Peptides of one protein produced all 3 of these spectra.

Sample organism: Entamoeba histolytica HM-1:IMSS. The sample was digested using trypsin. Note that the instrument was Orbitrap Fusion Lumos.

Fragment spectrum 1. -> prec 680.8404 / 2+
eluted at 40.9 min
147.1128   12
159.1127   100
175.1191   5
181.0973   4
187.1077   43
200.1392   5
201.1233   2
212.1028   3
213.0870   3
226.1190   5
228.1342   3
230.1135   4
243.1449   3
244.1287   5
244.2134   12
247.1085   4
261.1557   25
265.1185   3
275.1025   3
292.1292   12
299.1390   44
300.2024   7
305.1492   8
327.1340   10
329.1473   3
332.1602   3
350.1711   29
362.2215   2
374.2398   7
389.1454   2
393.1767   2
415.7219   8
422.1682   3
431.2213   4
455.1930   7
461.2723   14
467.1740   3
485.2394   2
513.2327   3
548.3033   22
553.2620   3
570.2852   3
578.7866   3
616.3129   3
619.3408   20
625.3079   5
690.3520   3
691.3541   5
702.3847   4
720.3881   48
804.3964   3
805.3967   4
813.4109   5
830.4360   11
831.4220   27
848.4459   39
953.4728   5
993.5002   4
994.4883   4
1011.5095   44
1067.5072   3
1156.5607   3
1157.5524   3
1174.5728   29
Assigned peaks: 147.1128: y1; 159.1127: a2; 187.1077: b2; 200.1392: int(IN-CO); 201.1233: int(SI); 212.1028: int(QT-H2O); 228.1342: int(IN); 230.1135: int(QT); 243.1449: y2-H2O; 244.1287: y2-NH3; 261.1557: y2; 292.1292: int(YQ); 299.1390: int(YY-CO); 327.1340: int(YY); 332.1602: b3-H2O; 350.1711: b3; 374.2398: y3; 393.1767: int(YQT); 415.7219: y8-H2O++; 455.1930: int(YYQ); 461.2723: y4; 485.2394: a4; 513.2327: b4; 548.3033: y5; 578.7866: y10-H2O++; 619.3408: y6; 702.3847: y7-H2O; 720.3881: y7; 830.4360: y8-H2O; 831.4220: y8-NH3; 848.4459: y8; 993.5002: y9-H2O; 994.4883: y9-NH3; 1011.5095: y9; 1156.5607: y10-H2O; 1157.5524: y10-NH3; 1174.5728: y10
Top hit: SVYYQTASSINK
Match confidence: 99%
Other contenders: none

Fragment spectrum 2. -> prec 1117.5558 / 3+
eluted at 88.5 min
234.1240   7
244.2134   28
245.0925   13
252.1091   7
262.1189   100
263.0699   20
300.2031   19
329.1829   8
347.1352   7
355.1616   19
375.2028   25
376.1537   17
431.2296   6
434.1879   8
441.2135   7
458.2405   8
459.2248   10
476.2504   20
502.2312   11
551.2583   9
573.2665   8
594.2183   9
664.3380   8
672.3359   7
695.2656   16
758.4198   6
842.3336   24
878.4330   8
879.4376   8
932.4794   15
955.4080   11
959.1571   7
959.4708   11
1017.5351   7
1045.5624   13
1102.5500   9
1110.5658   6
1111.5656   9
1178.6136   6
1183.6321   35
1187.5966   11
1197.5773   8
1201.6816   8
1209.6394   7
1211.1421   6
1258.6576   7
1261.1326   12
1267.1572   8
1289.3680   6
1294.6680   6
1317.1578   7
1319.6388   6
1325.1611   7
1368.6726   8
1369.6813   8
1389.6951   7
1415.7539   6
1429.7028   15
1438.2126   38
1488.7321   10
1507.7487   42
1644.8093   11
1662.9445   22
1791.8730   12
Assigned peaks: 234.1240: a2; 245.0925: b2-NH3; 262.1189: b2; 329.1829: int(NIT); 355.1616: int(PEQ); 375.2028: b3; 434.1879: y4; 458.2405: b4-H2O; 459.2248: b4-NH3; 476.2504: b4; 502.2312: int(PEQF); 573.2665: int(PEQFA); 594.2183: y5; 672.3359: int(PEQFAV); 695.2656: y6; 842.3336: y7; 959.4708: b8-H2O; 1102.5500: y19++; 1187.5966: y21++; 1261.1326: y22++; 1325.1611: y23++; 1438.2126: y25++; 1488.7321: y26++; 1507.7487: y13; 1644.8093: y14; 1791.8730: y15
Top hit: FNITPEQFAVNNAIFHPTLQLIFTC(cam)GDDK
Match confidence: 99%
Other contenders: none

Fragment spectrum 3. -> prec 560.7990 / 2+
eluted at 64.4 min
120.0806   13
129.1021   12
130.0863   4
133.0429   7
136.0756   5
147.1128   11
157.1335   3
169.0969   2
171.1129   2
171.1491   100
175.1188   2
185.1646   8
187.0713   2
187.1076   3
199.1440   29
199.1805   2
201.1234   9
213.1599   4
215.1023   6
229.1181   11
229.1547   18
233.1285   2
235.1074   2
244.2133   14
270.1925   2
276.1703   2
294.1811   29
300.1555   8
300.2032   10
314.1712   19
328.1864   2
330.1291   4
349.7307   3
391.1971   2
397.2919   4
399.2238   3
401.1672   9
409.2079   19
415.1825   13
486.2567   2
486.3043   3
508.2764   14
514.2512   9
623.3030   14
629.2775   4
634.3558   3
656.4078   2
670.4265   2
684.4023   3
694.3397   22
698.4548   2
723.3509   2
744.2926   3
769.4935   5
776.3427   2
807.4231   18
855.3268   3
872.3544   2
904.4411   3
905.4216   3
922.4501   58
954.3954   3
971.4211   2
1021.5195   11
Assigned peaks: 120.0806: F immonium; 129.1021: y1-H2O; 130.0863: y1-NH3; 147.1128: y1; 171.1491: a2; 187.0713: int(AD); 187.1076: int(VD-CO); 199.1440: b2; 201.1234: int(DL-CO); 215.1023: int(VD); 229.1181: int(DL); 276.1703: y2-H2O; 294.1811: y2; 300.1555: int(DLA); 314.1712: b3; 328.1864: int(VDL); 330.1291: int(DVD); 391.1971: y3-H2O; 399.2238: int(VDLA); 401.1672: int(ADVD); 409.2079: y3; 415.1825: int(DLAD); 508.2764: y4; 623.3030: y5; 694.3397: y6; 807.4231: y7; 904.4411: y8-H2O; 905.4216: y8-NH3; 922.4501: y8; 1021.5195: y9
Top hit: VVDLADVDFK
Match confidence: 99%
Other contenders: none

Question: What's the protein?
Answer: Beta'-coat protein (EHI_118050, C4LYY9).

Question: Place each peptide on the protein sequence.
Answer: FNITPEQFAVNNAIFHPTLQLIFTCGDDK (203-231), SVYYQTASSINK (333-344), VVDLADVDFK (579-588).

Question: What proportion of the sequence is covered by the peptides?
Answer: Covered residues: 51/866 (6%).